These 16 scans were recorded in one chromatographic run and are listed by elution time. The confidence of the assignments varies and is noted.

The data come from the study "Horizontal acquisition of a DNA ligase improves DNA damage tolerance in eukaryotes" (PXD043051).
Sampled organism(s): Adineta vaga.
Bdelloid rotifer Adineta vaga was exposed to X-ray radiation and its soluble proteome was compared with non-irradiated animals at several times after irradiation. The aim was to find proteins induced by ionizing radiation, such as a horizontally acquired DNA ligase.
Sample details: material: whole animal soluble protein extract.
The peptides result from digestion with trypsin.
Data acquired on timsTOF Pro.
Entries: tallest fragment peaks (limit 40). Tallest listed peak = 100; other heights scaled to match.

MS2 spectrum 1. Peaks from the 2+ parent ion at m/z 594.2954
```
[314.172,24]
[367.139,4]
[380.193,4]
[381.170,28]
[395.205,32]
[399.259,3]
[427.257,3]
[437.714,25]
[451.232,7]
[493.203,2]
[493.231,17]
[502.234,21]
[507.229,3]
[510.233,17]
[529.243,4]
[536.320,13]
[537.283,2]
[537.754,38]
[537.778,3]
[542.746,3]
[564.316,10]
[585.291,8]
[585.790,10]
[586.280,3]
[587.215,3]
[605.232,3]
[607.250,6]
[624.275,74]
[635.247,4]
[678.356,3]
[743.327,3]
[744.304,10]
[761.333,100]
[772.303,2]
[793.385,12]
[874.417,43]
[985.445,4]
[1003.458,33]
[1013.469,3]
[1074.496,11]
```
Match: LAELHS(+27.99)NGYR (prob. 0.70) or LAELHNS(+27.99)GYR (prob. 0.15)
Observed mass: 1186.576 Da
Interpreted peaks (top candidate):
y3	395.205
y5	624.275
y6	761.333
y6^2+	381.170
y7	874.417
y7^2+	437.714
y8	1003.458
y8^2+	502.234
y9	1074.496
y9^2+	537.754
b3	314.172
b4	427.257
b5	564.316
b7	793.385
b9	1013.469
y5-17	607.250
y6-18	743.327
y6-17	744.304
y8-18	985.445
y8-18^2+	493.231
y9-17^2+	529.243
a4	399.259
a5	536.320
parent-18^2+	585.291
internal-HS(+27.99)N	367.139
internal-ELH	380.193
internal-AELH	451.232
parent-18^2+ isotope	585.790

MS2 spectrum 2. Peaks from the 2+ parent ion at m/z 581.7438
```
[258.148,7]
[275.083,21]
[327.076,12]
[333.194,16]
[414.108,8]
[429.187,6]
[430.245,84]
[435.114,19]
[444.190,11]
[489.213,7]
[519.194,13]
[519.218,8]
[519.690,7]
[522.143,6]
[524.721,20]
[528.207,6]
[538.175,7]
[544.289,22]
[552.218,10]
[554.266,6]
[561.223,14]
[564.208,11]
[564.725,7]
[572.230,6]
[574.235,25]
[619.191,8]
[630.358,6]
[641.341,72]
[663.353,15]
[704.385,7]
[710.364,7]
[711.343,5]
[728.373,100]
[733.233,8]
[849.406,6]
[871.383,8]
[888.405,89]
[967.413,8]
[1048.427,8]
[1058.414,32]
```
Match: not identified
Observed mass: 1161.473 Da

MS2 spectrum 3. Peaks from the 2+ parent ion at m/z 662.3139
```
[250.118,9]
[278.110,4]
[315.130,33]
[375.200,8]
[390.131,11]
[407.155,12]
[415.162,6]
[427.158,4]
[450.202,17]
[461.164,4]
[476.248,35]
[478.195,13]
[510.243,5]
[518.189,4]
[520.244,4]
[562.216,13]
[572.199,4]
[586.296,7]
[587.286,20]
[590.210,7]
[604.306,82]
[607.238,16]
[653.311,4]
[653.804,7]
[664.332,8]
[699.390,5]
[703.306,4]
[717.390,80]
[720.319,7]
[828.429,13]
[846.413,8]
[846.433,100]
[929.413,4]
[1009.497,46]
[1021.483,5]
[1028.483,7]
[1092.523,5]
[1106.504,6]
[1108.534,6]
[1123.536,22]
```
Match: none found
Observed mass: 1322.613 Da

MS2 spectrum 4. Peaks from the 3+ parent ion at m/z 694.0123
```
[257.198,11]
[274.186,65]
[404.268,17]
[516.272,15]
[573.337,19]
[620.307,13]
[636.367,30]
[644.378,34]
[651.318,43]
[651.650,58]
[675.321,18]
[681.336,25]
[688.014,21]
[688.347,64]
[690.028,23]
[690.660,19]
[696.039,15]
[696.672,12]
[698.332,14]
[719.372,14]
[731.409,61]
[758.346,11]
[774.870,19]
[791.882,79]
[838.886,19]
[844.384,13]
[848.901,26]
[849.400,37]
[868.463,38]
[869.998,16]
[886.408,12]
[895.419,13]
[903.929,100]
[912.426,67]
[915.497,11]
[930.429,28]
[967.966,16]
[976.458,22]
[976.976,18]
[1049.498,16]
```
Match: KKFEADAMQYHGE(+14.02)ISGVR (prob. 0.35) or something else (prob. 0.65)
Observed mass: 2079.015 Da
Interpreted peaks:
y2	274.186
y7	731.409
y8	868.463
y9^2+	516.272
y12^2+	681.336
y15^2+	838.886
y16^2+	912.426
y17^2+	976.458
y17^3+	651.318
b2	257.198
b3	404.268
b6	719.372
b9	1049.498
b11^2+	675.321
b16^2+	903.929
y17-17^2+	967.966
b16-17^2+	895.419
parent-18^3+	688.014
parent-17^3+	688.347
y17^3+ isotope	651.650

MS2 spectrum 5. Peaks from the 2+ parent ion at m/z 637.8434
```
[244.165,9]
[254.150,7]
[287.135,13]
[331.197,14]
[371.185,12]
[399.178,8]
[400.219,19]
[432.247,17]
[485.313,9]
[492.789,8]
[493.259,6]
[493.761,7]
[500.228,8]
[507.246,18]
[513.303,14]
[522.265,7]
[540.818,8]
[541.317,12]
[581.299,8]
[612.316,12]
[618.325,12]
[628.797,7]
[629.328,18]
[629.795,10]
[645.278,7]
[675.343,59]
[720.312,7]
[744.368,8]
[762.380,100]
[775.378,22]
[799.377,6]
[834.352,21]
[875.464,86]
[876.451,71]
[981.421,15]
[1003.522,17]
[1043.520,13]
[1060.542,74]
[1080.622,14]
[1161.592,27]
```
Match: LTGQLSGWTAP(+15.99)K (prob. 0.55) or something else (prob. 0.45)
Observed mass: 1273.672 Da
Interpreted peaks:
y3	331.197
y4	432.247
y5	618.325
y6	675.343
y7	762.380
y8	875.464
y9	1003.522
y10	1060.542
y11	1161.592
y11^2+	581.299
b4	400.219
b5	513.303
y7-18	744.368
y9-18^2+	493.259
y10-17	1043.520
y10-17^2+	522.265
b3-18	254.150
a3	244.165
parent-17^2+	629.328
internal-TGQ	287.135
y9-18^2+ isotope	493.761

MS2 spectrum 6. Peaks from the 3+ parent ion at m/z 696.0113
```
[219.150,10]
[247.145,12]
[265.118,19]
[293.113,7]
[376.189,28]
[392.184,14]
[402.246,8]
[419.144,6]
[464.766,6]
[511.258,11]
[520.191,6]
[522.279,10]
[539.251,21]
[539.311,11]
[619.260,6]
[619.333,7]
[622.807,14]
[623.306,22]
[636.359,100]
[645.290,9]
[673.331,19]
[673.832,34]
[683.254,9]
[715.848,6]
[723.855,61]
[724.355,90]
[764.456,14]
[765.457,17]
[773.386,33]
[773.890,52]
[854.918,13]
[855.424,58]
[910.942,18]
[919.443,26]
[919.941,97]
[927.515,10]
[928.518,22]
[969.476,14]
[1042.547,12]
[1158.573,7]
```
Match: FVEYVTTSEDYKPHLTR picked at isotope +1 (prob. 0.99)
Observed mass: 2085.012 Da (M+1 peak)
Interpreted peaks:
y9	1158.573
y10^2+	623.306
y11^2+	673.832
y12^2+	724.355
y13^2+	773.890
y14^2+	855.424
y15^2+	919.941
y16^2+	969.476
b2	247.145
b3	376.189
b4	539.251
y12-17^2+	715.848
y15-18^2+	910.942
a2	219.150
internal-EY-28	265.118
internal-EY	293.113

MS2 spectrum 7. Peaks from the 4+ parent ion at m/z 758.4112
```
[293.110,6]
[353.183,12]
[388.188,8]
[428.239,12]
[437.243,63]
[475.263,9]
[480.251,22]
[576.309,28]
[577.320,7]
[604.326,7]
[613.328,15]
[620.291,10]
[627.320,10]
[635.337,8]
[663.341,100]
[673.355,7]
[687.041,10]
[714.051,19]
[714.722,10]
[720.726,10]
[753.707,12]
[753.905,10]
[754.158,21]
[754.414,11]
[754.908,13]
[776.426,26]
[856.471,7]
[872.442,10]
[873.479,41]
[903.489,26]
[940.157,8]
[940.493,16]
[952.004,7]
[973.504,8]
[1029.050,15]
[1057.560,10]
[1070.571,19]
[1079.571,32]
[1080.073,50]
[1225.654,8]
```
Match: VLLEVQGGKHELHHVEPPGTPLSTT(+27.99)QAK (prob. 0.25) or VLLEVQGGKHELHHVEPPGTPLST(+27.99)TQAK (prob. 0.10) or something else (prob. 0.65)
Observed mass: 3029.616 Da
Interpreted peaks (top candidate):
y4	475.263
y5	576.309
y6	663.341
y7	776.426
y8	873.479
y8^2+	437.243
y12	1225.654
y12^2+	613.328
y26^3+	940.157
b16^2+	903.489
b17^2+	952.004
b19^2+	1029.050
b20^2+	1079.571
y8-18^2+	428.239
y12-18^2+	604.326
b20-18^2+	1070.571
parent-18^4+	753.905
parent-17^4+	754.158
internal-PPGT	353.183
parent-17^4+ isotope	754.414
y26^3+ isotope	940.493
b20^2+ isotope	1080.073

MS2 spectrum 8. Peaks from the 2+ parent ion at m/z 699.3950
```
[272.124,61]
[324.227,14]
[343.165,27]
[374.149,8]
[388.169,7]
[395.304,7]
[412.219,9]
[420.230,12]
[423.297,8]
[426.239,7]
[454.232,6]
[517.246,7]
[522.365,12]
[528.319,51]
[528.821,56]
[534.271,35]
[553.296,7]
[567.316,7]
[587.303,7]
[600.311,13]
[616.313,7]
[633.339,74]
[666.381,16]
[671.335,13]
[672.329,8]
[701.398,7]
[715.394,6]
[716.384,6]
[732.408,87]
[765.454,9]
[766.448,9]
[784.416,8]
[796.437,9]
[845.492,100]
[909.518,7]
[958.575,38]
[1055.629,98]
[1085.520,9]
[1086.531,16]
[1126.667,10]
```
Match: VGDAPLLVVNC(+57.02)LK (prob. 0.75) or something else (prob. 0.25)
Observed mass: 1396.775 Da
Interpreted peaks:
y3	420.230
y4	534.271
y5	633.339
y6	732.408
y7	845.492
y8	958.575
y9	1055.629
y9^2+	528.319
y10	1126.667
b3	272.124
b4	343.165
b6	553.296
b7	666.381
b8	765.454
y4-17	517.246
y5-17	616.313
internal-PLL	324.227
internal-VNC(+57.02)	374.149
internal-NC(+57.02)L	388.169
internal-PLLV	423.297
internal-PLLVV	522.365
y9^2+ isotope	528.821

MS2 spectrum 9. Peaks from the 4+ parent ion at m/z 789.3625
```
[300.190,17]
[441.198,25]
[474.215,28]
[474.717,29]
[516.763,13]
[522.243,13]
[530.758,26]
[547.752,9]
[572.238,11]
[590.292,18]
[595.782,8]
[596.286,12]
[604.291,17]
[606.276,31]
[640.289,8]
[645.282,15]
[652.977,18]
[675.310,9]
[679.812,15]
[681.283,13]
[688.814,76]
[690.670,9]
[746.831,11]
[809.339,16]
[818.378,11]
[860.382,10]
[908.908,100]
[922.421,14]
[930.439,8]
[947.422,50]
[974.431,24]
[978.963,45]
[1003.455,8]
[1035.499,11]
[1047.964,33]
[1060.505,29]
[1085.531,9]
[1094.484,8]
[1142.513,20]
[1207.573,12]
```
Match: FGEQNKNEIFMPIDDPHGYIQC(+57.02)AM(+15.99)NR(+14.02) (prob. 0.40) or something else (prob. 0.60)
Observed mass: 3153.421 Da
Interpreted peaks:
y5	681.283
y6	809.339
y7	922.421
y9	1142.513
y10^2+	640.289
y11^2+	688.814
y14^2+	860.382
y15^2+	908.908
y15^3+	606.276
y16^2+	974.431
y17^2+	1047.964
b7	818.378
b8	947.422
b8^2+	474.215
b9	1060.505
b9^2+	530.758
b10	1207.573
b10^2+	604.291
b9-17^2+	522.243
b10-17^2+	595.782
internal-PIDD	441.198
internal-PIDDPH	675.310
b8^2+ isotope	474.717

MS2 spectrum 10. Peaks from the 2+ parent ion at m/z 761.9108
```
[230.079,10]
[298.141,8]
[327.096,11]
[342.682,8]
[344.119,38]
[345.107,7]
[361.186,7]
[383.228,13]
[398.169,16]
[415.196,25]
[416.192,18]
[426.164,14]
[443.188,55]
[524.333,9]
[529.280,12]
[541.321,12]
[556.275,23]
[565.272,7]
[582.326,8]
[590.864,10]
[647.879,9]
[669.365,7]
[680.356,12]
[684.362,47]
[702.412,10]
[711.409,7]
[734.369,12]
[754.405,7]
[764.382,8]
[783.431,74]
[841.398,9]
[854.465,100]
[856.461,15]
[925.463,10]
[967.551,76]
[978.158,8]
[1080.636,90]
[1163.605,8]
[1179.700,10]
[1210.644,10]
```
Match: DNNVLLGVC(+71.04)HVLR (prob. 0.70) or something else (prob. 0.30)
Observed mass: 1521.807 Da
Interpreted peaks:
y4	524.333
y7	854.465
y8	967.551
y9	1080.636
y10	1179.700
b2	230.079
b3	344.119
b4	443.188
b5	556.275
b6	669.365
b3-17	327.096
b4-17	426.164
a4	415.196

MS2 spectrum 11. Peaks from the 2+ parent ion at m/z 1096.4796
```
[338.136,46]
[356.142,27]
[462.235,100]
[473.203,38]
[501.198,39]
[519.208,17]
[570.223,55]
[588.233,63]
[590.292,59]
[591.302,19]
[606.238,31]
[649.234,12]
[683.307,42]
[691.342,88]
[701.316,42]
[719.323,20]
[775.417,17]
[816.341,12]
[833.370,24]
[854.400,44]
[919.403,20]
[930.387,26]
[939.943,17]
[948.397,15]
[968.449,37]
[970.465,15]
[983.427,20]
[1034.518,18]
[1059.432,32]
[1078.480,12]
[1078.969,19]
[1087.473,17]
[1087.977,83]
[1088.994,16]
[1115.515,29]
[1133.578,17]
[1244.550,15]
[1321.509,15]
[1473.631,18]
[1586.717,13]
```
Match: EPD(+14.02)YSLNDEFNYTQWEK (prob. 0.75) or E(+14.02)PDYSLNDEFNYTQWEK (prob. 0.10)
Observed mass: 2190.945 Da
Interpreted peaks (top candidate):
y3	462.235
y4	590.292
y5	691.342
y6	854.400
y7	968.449
y8	1115.515
y9	1244.550
y11	1473.631
y12	1586.717
y15^2+	983.427
b3	356.142
b4	519.208
b5	606.238
b6	719.323
b7	833.370
b8	948.397
b3-18	338.136
b4-18	501.198
b5-18	588.233
b6-18	701.316
b7-17	816.341
b8-18	930.387
b9-18	1059.432
b11-17	1321.509
parent-18^2+	1087.473
parent-17^2+	1087.977

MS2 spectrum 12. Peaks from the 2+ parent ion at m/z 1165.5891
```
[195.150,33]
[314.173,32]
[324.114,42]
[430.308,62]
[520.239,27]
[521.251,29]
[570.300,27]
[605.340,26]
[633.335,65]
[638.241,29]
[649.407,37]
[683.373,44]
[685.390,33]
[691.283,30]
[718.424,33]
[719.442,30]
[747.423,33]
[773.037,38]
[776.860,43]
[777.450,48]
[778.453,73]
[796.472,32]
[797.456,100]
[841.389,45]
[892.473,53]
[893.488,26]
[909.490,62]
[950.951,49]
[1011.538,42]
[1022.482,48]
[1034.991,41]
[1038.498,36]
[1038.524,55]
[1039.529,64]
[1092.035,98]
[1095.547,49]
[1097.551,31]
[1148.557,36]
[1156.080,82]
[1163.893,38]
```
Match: YRAELLYEGPQDDEAFLGIK picked at isotope +3 (prob. 0.90)
Observed mass: 2329.164 Da (M+3 peak)
Interpreted peaks:
y7	777.450
y8	892.473
b5	633.335
b7	909.490
b8	1038.524
b9	1095.547
a5	605.340
internal-AEL	314.173
y7 isotope	778.453
b8 isotope	1039.529

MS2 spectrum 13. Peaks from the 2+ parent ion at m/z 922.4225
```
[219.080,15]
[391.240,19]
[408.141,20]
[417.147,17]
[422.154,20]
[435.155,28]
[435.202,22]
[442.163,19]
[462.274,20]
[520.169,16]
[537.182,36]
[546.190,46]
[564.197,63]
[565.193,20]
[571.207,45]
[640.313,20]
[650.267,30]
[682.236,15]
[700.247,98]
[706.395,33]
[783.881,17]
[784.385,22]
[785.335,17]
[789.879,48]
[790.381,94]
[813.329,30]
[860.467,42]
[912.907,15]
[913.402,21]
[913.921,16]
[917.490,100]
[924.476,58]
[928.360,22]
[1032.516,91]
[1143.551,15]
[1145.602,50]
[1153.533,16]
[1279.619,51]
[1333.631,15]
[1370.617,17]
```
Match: M(+15.99)ADTEPFESELLDAMK picked at isotope +1 (prob. 0.40) or something else (prob. 0.60)
Observed mass: 1842.830 Da (M+1 peak)
Interpreted peaks:
y11	1279.619
y11^2+	640.313
b2	219.080
b4	435.155
b5	564.197
b4-18	417.147
b5-18	546.190
parent-18^2+	912.907
parent-17^2+	913.402

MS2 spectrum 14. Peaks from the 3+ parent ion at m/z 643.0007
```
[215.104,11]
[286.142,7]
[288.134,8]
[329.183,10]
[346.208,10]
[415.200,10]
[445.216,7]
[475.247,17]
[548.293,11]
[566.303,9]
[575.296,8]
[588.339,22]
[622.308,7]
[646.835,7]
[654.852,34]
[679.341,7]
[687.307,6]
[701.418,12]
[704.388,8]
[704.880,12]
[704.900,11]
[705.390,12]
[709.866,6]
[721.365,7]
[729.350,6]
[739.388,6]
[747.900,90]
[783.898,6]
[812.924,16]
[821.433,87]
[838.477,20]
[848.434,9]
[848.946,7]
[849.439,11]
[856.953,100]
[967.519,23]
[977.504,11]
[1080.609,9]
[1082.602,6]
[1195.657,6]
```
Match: DVAFSVNNIEHIVE(+14.02)QAK (prob. 0.50) or something else (prob. 0.50)
Observed mass: 1925.980 Da
Interpreted peaks:
y3	346.208
y5	588.339
y6	701.418
y7	838.477
y8	967.519
y9	1080.609
y11^2+	654.852
y12^2+	704.388
y13^2+	747.900
y14^2+	821.433
y15^2+	856.953
b2	215.104
b3	286.142
y3-17	329.183
y13-17^2+	739.388
y14-17^2+	812.924
y15-17^2+	848.434
b4-18	415.200

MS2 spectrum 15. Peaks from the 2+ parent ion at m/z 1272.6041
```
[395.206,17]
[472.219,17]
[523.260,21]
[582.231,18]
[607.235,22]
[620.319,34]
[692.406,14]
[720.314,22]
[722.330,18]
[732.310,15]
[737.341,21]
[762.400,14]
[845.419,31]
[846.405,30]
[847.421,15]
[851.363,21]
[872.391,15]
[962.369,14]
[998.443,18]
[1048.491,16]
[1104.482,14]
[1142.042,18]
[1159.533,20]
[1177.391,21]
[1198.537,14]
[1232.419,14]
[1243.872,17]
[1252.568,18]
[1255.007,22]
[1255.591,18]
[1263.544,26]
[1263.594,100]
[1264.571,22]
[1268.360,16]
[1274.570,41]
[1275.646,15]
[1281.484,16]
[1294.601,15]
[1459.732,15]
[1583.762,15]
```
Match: QPPEDGIMSELLWSDPQPQYGR picked at isotope +1 (prob. 0.80) or something else (prob. 0.20)
Observed mass: 2543.194 Da (M+1 peak)
Interpreted peaks:
y3	395.206
y4	523.260
y5	620.319
y7	845.419
y12	1459.732
y20^2+	1159.533
b7	737.341
b14	1583.762
b6-17	607.235
b7-17	720.314
b8-17	851.363
parent-17^2+	1263.594

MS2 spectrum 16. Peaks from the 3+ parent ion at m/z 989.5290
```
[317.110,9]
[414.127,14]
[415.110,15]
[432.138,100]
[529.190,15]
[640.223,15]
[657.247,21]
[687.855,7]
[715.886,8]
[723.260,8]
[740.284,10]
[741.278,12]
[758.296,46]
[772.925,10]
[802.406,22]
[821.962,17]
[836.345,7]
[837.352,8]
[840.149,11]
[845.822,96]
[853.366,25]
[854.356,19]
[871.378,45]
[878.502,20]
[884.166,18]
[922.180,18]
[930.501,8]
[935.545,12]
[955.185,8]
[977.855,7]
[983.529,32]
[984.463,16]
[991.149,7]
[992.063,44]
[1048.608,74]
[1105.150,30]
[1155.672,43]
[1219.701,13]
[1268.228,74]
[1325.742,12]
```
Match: no reliable match
Observed mass: 2965.565 Da